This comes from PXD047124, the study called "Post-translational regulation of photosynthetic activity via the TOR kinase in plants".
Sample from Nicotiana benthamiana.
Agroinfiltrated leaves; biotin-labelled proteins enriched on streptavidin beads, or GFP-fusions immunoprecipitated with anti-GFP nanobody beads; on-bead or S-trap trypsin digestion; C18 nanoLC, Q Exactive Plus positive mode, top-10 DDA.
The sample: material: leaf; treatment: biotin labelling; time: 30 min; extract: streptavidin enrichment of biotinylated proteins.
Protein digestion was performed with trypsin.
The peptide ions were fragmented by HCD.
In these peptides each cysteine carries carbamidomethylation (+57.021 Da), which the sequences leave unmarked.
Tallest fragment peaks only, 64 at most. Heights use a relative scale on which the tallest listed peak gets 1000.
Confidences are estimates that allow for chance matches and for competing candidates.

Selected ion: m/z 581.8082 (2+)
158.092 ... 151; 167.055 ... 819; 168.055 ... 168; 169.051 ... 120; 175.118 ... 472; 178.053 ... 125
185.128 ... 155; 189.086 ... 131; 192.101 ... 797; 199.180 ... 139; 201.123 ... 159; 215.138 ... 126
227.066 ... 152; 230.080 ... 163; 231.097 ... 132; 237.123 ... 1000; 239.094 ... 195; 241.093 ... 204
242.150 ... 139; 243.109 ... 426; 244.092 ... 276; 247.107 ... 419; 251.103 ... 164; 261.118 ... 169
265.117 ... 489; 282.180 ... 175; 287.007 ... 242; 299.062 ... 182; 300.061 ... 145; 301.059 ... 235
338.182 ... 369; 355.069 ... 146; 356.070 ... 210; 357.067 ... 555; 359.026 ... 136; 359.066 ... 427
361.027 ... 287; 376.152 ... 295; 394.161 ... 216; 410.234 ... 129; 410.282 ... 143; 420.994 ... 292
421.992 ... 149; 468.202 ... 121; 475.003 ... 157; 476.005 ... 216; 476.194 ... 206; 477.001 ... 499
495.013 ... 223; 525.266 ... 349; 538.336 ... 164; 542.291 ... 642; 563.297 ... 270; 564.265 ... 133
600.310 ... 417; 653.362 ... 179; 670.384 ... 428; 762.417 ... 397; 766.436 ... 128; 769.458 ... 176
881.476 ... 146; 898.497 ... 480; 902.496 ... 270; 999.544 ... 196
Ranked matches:
#1 YTEVKPALQN - 99%
Matched intensity: 36%
Observed mass: 1161.602 Da
Assigned peaks: 237.12 (a2); 243.11 (y2-H2O); 244.09 (y2-NH3); 247.11 (b2-H2O); 261.12 (y2); 265.12 (b2); 282.18 (int. PAL); 376.15 (b3-H2O); 394.16 (b3); 525.27 (y5-NH3); 542.29 (y5); 653.36 (y6-NH3); 670.38 (y6); 769.46 (y7); 881.48 (y8-NH3); 898.50 (y8); 902.50 (b8); 999.54 (y9)